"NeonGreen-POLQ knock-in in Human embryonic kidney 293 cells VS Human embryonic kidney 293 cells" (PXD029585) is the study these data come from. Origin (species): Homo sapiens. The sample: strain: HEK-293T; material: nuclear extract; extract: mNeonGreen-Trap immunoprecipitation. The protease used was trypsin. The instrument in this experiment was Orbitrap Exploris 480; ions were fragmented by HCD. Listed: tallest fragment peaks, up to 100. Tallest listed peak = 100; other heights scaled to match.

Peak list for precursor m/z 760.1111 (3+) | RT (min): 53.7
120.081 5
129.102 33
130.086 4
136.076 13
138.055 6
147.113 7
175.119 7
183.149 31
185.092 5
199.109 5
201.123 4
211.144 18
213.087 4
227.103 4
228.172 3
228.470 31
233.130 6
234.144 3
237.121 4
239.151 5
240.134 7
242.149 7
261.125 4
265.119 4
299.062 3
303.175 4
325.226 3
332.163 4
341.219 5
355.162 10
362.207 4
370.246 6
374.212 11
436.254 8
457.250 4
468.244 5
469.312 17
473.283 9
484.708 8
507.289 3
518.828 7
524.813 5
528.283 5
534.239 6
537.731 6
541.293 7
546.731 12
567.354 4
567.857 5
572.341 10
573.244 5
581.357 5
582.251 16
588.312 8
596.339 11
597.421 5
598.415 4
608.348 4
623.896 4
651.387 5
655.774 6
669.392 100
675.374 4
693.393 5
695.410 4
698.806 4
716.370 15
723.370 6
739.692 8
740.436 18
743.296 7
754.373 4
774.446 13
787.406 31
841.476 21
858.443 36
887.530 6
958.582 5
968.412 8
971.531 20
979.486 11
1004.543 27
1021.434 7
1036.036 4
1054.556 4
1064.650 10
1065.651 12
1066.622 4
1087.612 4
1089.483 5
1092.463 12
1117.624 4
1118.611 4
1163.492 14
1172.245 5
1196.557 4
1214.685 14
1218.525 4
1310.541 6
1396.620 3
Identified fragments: 147.113: y1 +K; 234.144: y2 +S; 362.207: y3 +Q; 572.341: y5 +PL; 669.392: y6 +P; 740.436: y7 +A; 841.476: y8 +T; 1004.543: y9 +Y; 1117.624: y10 +I; 1214.685: y11 +P; 370.246: b3 +KQL; 469.312: b4 +V; 1064.650: b9; 581.357: b10++ +P; 1066.622: b19++; 129.102: y1-H2O; 130.086: y1-NH3; 651.387: y6-H2O; 239.151: b2-H2O; 240.134: b2-NH3; 120.081: b2-H2O++; 325.226: internal-VKP; 341.219: internal-QLV; 355.162: internal-PEQ; 436.254: internal-PPLQ; 468.244: internal-PEQL; 136.076: immonium Y; 1065.651: b9 13C
Top candidate: KQLVKPEQLPIYTAPPLQSK
ID confidence: very high
Modified residues: none; Molecular formula: C106H176N26O29; Explained intensity: 39%; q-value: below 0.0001; From protein: MICOS complex subunit MIC27 (APOOL, Q6UXV4); Protein positions: 33-52
Looks chimeric with: ADRDESSPYAAM[Oxidation]LAAQDVAQR, 3+, precursor 761.02. Ions: 175.119: y1; 473.283: y4; 588.312: y5; 716.370: y6; 787.406: y7; 858.443: y8; 971.531: y9; 1092.463: b10; 1163.492: b11; 1310.541: b12